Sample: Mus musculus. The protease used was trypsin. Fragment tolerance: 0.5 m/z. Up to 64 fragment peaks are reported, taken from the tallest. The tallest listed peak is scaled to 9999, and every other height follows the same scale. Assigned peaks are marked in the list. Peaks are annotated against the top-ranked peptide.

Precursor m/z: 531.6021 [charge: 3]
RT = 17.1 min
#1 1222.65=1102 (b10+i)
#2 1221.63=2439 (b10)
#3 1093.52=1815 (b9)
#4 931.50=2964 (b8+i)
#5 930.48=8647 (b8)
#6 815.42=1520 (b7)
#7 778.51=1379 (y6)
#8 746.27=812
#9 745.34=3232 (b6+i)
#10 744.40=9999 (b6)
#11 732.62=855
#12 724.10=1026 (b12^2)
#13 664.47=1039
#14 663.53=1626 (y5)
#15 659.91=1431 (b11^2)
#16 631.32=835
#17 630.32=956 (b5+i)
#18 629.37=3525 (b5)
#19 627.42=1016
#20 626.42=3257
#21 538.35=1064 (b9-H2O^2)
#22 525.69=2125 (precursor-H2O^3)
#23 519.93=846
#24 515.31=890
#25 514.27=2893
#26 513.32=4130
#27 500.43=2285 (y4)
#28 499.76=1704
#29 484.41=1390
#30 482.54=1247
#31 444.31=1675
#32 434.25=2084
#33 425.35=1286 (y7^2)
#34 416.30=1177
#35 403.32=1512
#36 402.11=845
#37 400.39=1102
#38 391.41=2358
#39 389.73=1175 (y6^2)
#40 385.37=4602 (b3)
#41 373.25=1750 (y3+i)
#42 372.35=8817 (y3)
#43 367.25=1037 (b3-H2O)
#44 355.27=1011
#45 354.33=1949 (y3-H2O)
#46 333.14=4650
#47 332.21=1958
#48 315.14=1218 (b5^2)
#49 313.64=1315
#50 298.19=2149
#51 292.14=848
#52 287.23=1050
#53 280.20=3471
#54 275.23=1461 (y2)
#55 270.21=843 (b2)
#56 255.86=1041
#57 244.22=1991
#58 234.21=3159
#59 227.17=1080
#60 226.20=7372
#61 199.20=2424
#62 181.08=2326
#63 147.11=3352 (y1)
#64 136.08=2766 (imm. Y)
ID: LRDEDDADYKPKK 99%
Modified residues: none | Calculated mass: 1591.7842 Da | Mass error: +0.2 ppm | Intensity explained: 53% | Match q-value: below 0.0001 | Taxon: Mus musculus